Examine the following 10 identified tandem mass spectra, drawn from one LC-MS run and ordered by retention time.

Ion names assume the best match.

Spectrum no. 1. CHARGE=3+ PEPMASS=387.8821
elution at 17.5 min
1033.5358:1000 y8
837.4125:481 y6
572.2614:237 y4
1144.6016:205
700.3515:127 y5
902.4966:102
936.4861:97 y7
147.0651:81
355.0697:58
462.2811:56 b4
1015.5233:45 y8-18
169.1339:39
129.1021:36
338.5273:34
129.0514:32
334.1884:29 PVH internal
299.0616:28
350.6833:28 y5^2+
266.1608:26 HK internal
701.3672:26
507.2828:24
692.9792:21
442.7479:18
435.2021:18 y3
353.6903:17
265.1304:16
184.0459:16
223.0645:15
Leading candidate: KPVHKHREM (confidence 99%)

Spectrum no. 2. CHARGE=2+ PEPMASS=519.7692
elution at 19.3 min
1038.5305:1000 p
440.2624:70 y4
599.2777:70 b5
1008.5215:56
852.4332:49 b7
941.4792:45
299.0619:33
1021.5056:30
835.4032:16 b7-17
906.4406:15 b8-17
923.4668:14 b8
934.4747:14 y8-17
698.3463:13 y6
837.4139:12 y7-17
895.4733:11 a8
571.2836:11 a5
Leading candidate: SPREEPRAP (confidence 99%)

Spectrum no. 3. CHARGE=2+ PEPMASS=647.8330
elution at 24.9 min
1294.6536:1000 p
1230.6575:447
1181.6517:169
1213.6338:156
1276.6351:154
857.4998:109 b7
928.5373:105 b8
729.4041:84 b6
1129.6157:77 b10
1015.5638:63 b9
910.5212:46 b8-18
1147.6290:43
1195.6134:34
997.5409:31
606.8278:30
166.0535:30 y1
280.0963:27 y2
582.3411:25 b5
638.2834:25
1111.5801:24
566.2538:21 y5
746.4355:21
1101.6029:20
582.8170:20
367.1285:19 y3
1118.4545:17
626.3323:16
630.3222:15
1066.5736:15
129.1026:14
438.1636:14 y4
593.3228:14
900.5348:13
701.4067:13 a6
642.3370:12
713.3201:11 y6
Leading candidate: SPRQLFKASNM(ox) (confidence 99%)

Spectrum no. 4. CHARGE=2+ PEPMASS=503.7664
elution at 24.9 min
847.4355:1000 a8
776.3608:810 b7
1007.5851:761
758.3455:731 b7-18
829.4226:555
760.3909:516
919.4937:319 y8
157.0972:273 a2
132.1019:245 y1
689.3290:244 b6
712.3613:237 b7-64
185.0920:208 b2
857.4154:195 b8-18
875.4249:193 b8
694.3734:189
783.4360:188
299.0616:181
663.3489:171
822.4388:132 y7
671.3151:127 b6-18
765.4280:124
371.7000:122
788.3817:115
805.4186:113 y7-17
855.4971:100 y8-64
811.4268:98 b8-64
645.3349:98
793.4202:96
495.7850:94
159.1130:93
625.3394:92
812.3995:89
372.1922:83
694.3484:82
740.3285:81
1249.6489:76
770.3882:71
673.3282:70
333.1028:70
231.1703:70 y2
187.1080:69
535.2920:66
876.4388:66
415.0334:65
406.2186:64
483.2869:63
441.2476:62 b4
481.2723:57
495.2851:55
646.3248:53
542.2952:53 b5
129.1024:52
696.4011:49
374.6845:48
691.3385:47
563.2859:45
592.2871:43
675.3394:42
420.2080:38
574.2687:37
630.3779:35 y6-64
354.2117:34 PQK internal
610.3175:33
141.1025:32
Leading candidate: SPQKTM(ox)SVL (confidence 99%)

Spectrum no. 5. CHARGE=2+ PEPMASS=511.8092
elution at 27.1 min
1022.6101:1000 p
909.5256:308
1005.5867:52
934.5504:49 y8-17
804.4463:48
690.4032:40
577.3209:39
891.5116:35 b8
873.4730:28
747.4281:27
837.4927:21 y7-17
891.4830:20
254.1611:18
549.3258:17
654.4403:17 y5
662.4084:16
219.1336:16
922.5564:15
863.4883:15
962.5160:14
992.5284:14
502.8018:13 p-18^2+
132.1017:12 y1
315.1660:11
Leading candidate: APAERPLRL (confidence 90%)
Likely interfering peptide: RPHSVIGGSL (2+), giving 219.1336 (y2), 254.1611 (b2), 577.3209 (b5), 690.4032 (b6), 747.4281 (b7), 804.4463 (b8), 891.4830 (b9)

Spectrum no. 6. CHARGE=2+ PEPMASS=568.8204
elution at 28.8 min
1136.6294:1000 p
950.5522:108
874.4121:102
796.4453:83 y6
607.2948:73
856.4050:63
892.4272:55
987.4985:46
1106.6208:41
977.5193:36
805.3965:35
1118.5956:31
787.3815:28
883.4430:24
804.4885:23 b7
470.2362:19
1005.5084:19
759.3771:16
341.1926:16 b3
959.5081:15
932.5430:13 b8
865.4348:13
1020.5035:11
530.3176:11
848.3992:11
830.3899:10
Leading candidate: SPRPPIRQW (confidence 85%); alternatively FRLLHEHKG (confidence 5%)
More than one sequence is compatible with the scan.

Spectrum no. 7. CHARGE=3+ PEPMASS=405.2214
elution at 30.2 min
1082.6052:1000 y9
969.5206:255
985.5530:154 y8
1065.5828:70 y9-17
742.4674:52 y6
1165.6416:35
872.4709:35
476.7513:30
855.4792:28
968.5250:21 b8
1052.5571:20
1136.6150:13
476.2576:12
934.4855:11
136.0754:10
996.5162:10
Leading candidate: MPNEARLRNL (confidence 90%)

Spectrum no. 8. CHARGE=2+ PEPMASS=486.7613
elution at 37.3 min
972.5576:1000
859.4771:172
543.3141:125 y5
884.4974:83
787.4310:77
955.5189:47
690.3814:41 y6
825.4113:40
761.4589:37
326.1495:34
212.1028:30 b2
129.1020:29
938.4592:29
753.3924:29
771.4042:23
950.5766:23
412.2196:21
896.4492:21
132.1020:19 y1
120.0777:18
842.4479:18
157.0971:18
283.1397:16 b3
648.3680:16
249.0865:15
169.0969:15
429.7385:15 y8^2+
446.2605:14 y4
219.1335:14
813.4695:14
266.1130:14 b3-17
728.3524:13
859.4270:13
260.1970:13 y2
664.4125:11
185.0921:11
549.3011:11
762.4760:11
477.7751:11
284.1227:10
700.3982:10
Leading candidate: NPAFPGEKL (confidence 90%)

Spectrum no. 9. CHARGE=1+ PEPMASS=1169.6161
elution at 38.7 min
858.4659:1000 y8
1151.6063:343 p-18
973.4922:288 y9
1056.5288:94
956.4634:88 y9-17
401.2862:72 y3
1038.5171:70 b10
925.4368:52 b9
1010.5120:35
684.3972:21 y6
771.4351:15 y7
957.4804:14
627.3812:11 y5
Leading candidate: VPDSSGPERIL (confidence 99%)

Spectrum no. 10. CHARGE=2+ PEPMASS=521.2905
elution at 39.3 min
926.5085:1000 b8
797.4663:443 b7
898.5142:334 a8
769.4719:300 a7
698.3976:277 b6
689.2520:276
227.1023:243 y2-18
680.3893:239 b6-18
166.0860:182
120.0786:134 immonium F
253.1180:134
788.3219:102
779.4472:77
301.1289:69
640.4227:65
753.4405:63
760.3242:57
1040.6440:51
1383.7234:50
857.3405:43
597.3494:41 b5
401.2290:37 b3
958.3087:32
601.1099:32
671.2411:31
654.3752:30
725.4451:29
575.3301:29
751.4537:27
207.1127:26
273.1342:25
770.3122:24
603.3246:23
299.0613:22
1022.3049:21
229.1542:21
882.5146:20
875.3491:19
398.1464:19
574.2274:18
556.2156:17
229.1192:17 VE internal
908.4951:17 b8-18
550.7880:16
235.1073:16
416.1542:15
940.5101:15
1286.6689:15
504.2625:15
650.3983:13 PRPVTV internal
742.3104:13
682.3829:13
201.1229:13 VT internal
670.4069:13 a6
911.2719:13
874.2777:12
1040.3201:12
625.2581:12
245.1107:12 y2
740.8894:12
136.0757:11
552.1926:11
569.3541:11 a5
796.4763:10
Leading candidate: FPRPVTVEP (confidence 98%)

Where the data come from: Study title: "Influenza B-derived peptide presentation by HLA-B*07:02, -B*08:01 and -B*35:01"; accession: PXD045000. The material is from Homo sapiens. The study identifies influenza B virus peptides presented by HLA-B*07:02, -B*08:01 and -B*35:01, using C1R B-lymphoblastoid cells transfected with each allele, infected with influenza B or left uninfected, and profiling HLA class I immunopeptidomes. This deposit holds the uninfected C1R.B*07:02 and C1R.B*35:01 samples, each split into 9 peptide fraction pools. Cryomilled cell lysis, HLA-I immunoaffinity purification with W6/32, acid elution, RP-HPLC fractionation pooled into 9 pools, iRT peptides spiked; DDA LC-MS/MS on Q Exactive Plus. Sample details: strain: C1R.B*07:02; material: B-lymphoblastoid cells; genotype: transfected with HLA-B*07:02; treatment: uninfected; extract: HLA class I peptides immunopurified with W6/32 antibody; fraction: pool 5. The experiment did not involve protease digestion of the sample.